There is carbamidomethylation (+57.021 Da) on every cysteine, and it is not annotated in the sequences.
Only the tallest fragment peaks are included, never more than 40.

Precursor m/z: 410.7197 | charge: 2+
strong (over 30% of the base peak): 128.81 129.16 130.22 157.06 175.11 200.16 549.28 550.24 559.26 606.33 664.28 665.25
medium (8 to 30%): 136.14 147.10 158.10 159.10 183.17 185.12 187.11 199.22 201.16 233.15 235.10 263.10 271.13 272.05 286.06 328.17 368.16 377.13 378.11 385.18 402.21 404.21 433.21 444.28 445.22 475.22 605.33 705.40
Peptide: GVDFNIR [95%]
Intensity explained: 38%
Backbone bonds with an ion: 4 of 6
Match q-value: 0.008
Organism: Trichodesmium erythraeum
Order not shown by the fragments: G1-V2, N5-I6
Peaks accounted for:
- a2, 129.16
- y5, 664.28
- y4, 549.28
- y1, 175.11
- b2, 157.06
- y4+i, 550.24
- y2-NH3, 271.13
- b3, 272.05
- y3, 402.21
- y3-NH3, 385.18

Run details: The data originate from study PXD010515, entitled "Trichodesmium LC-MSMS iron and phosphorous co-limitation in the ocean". Species of origin: Trichodesmium erythraeum IMS101. Sample details: strain: IMS101. Proteins were proteolysed with trypsin. The mass spectrometer used for acquisition was Orbitrap Fusion. Low-resolution MS/MS; allow 0.5 m/z on fragment masses.